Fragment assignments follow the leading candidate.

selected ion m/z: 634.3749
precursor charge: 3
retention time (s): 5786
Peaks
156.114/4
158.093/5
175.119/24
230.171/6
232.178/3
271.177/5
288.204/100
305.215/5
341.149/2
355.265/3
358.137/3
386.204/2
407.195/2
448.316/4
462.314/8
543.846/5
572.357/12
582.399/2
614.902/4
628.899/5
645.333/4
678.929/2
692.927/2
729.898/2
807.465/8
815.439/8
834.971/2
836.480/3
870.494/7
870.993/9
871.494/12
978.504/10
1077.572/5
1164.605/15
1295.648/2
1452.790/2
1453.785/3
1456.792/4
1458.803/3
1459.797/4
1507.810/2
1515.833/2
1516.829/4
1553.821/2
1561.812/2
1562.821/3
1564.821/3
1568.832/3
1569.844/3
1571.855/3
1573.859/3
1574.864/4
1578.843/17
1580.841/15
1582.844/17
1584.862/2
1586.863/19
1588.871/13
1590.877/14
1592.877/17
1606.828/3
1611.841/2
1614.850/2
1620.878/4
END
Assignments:
y1	175.12
y2	288.20
y5	645.33
y7	815.44
y8	978.50
y9	1077.57
y10	1164.61
b3++	462.31
b4++	543.85
b5++	572.36
b6++	628.90
b7++	692.93
b9++	807.47
y1-NH3	158.09
y2-NH3	271.18
y3-NH3	386.20
QND internal	358.14
SVYG internal	407.20
cleaved tag	305.22
Sequence: (+304.21)-K(+304.21)SVYGLQNDIR
Assignment confidence: almost certain, 99%
Modified residues: a TMTpro tag on the N-terminus and a TMTpro tag on K1
Chemical formula: C72[13C]14H143N19[15N]4O24
Calculated mass: 1900.1027 Da
Matched intensity: 48%
Backbone bonds with an ion: 9 of 10
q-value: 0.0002
Neutral mass: 1900.103 Da
Residues whose order the peaks leave open: N8-D9

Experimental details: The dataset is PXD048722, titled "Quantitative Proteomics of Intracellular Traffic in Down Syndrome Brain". Sample species: Mus musculus. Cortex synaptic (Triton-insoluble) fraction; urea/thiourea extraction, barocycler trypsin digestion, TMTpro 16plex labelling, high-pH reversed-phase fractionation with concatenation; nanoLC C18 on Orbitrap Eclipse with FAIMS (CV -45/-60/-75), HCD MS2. Cleaved with trypsin.